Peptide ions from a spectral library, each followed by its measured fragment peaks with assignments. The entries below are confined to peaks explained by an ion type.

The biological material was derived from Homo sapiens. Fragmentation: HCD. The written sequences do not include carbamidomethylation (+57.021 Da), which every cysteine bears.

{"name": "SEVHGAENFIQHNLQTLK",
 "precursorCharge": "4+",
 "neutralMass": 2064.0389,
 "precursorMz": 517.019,
 "peaks": [[110.072, 62, "immonium H"], [120.081, 100, "immonium F"], [129.103, 27, "y1-H2O"], [130.087, 24, "y1-NH3"], [147.113, 42, "y1"], [189.088, 83, "a2"], [209.141, 11, "VH-CO internal"], [217.082, 43, "b2"], [237.135, 44, "VH internal"], [242.151, 11, "IQ internal"], [260.198, 21, "y2"], [266.126, 11, "QH internal"], [361.246, 27, "y3"], [395.168, 11, "HGAE internal"], [427.250, 51, "y7^2+"], [453.212, 17, "b4"], [482.274, 73, "y8-H2O^2+"], [482.770, 89, "y8-NH3^2+"], [489.303, 18, "y4"], [491.279, 19, "y8^2+"], [493.255, 12, "IQHN internal"], [510.229, 15, "b5"], [547.821, 66, "y9^2+"], [581.270, 35, "b6"], [583.974, 43, "y15^3+"], [602.390, 24, "y5"], [616.995, 23, "y16^3+"], [621.356, 39, "y10^2+"], [678.379, 19, "y11^2+"], [678.880, 20, "y11^2+ isotope"], [710.313, 41, "b7"], [716.433, 48, "y6"], [734.392, 12, "y12-NH3^2+"], [798.415, 35, "y14-NH3^2+"], [806.927, 32, "y14^2+"], [824.355, 58, "b8"], [853.494, 71, "y7"], [964.529, 19, "y8-NH3"], [971.422, 17, "b9"], [981.555, 25, "y8"]]}
Match confidence: 0.99

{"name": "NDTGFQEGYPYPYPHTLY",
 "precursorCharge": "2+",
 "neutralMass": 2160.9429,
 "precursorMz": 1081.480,
 "peaks": [[230.077, 18, "b2"], [235.119, 44, "PH internal"], [258.108, 6, "QE internal"], [261.124, 14, "YP internal"], [276.135, 7, "FQ internal"], [331.125, 6, "b3"], [336.167, 6, "PHT internal"], [370.137, 12, "b4-H2O"], [388.147, 10, "b4"], [449.249, 12, "PHTL internal"], [507.219, 5, "a5"], [521.242, 5, "YPYP internal"], [533.270, 5, "y4"], [535.216, 13, "b5"], [612.318, 24, "y5-H2O"], [630.325, 87, "y5"], [709.366, 11, "PYPHTL internal"], [872.420, 11, "y7-H2O"], [890.443, 71, "y7"], [1053.513, 17, "y8"], [1132.531, 11, "y9-H2O"], [1150.557, 100, "y9"], [1313.618, 14, "y10"], [1370.637, 23, "y11"], [1481.687, 12, "y12-H2O"], [1499.679, 23, "y12"], [1610.712, 17, "y13-NH3"], [1627.732, 5, "y13"], [1831.827, 10, "y15"]]}
Match confidence: 0.99

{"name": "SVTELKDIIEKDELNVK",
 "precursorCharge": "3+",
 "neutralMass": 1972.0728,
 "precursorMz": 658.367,
 "peaks": [[129.103, 36, "y1-H2O"], [130.087, 10, "y1-NH3"], [147.113, 17, "y1"], [159.113, 100, "a2"], [187.108, 29, "b2"], [201.124, 6, "VT internal"], [203.103, 6, "TE-CO internal"], [215.140, 8, "EL-CO internal"], [231.098, 18, "TE internal"], [242.186, 5, "LK internal"], [243.134, 7, "EL internal"], [246.182, 8, "y2"], [270.145, 5, "b3-H2O"], [288.155, 6, "b3"], [360.225, 7, "y3"], [399.188, 6, "b4-H2O"], [417.197, 5, "b4"], [423.241, 6, "y7^2+"], [470.298, 5, "LKDI internal"], [473.309, 8, "y4"], [478.758, 7, "y8-H2O^2+"], [486.255, 4, "ELKD internal"], [596.334, 35, "y15^3+"], [600.847, 9, "y10^2+"], [602.353, 11, "y5"], [652.365, 9, "precursor-H2O^3+"], [699.366, 5, "y6-H2O"], [717.382, 25, "y6"], [722.409, 19, "y12^2+"], [773.408, 13, "b7"], [778.954, 22, "y13^2+"], [843.477, 12, "y14^2+"], [845.477, 15, "y7"], [885.481, 6, "y15-NH3^2+"], [886.489, 17, "b8"], [893.997, 64, "y15^2+"], [974.518, 26, "y8"], [1087.606, 9, "y9"], [1200.686, 6, "y10"]]}
Match confidence: 0.99

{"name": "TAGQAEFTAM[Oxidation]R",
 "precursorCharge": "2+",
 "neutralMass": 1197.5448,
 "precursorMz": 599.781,
 "peaks": [[129.066, 9, "AG internal"], [145.098, 66, "a2"], [155.082, 2, "b2-H2O"], [173.093, 69, "b2"], [175.119, 12, "y1"], [186.088, 33, "GQ internal"], [200.103, 3, "QA internal"], [201.087, 4, "AE internal"], [212.103, 9, "b3-H2O"], [230.114, 12, "b3"], [257.126, 22, "AGQ internal"], [322.155, 4, "y2"], [329.195, 4, "y3-CH4SO"], [340.161, 7, "b4-H2O"], [341.146, 3, "b4-NH3"], [358.173, 17, "b4"], [393.193, 17, "y3"], [411.200, 7, "b5-H2O"], [412.185, 3, "b5-NH3"], [429.209, 9, "b5"], [430.239, 11, "y4-CH4SO"], [494.239, 42, "y4"], [505.226, 4, "y9-NH3^2+"], [513.739, 3, "y9^2+"], [540.242, 4, "b6-H2O"], [577.312, 24, "y5-CH4SO"], [590.772, 3, "precursor-H2O^2+"], [641.310, 69, "y5"], [706.354, 35, "y6-CH4SO"], [752.335, 3, "y6-H2O"], [770.353, 61, "y6"], [777.390, 59, "y7-CH4SO"], [841.388, 100, "y7"], [905.443, 7, "y8-CH4SO"], [962.468, 38, "y9-CH4SO"], [969.445, 3, "y8"], [970.451, 4, "y8 isotope"], [1009.442, 8, "y9-NH3"], [1026.471, 41, "y9"]]}
Match confidence: 0.99

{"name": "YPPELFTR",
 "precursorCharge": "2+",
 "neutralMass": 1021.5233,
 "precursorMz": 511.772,
 "peaks": [[120.082, 3, "immonium F"], [136.077, 30, "immonium Y"], [175.120, 6, "y1"], [195.115, 1, "PP internal"], [199.110, 3, "PE-CO internal"], [227.104, 6, "PE internal"], [233.130, 25, "a2"], [259.142, 1, "y2-NH3"], [261.125, 10, "b2"], [276.167, 1, "y2"], [340.190, 3, "PEL internal"], [381.713, 21, "y6^2+"], [406.210, 1, "y3-NH3"], [423.238, 3, "y3"], [430.240, 61, "y7^2+"], [503.261, 1, "precursor-NH3^2+"], [536.323, 13, "y4"], [665.367, 8, "y5"], [744.408, 2, "y6-H2O"], [745.394, 4, "y6-NH3"], [762.419, 100, "y6"], [859.474, 5, "y7"]]}
Match confidence: 0.99

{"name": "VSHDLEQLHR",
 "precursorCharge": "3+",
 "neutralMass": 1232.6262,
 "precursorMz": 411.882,
 "peaks": [[110.072, 77, "immonium H"], [156.593, 18, "y2^2+"], [158.093, 9, "y1-NH3"], [159.113, 18, "a2"], [175.119, 100, "y1"], [187.108, 6, "b2"], [197.103, 9, "SH-CO internal"], [201.123, 28, "DL-CO internal"], [207.088, 10, "SH-H2O internal"], [213.134, 7, "y3^2+"], [225.098, 64, "SH internal"], [229.118, 8, "DL internal"], [251.151, 10, "LH internal"], [253.093, 50, "HD internal"], [268.650, 13, "y4-NH3^2+"], [294.168, 15, "y2-H2O"], [295.149, 7, "y2-NH3"], [312.178, 93, "y2"], [322.115, 17, "SHD-H2O internal"], [324.167, 15, "b3"], [340.125, 41, "SHD internal"], [349.849, 13, "y8^3+"], [366.177, 13, "HDL internal"], [378.860, 10, "y9^3+"], [425.262, 69, "y3"], [439.194, 25, "b4"], [453.209, 19, "SHDL internal"], [455.739, 8, "y7^2+"], [495.220, 15, "HDLE internal"], [524.274, 23, "y8^2+"], [536.296, 37, "y4-NH3"], [552.278, 14, "b5"], [553.323, 46, "y4"], [567.787, 10, "y9^2+"], [664.357, 8, "y5-H2O"], [681.322, 12, "b6"], [682.364, 28, "y5"], [795.447, 31, "y6"], [893.451, 11, "y7-NH3"], [910.474, 48, "y7"]]}
Match confidence: 0.99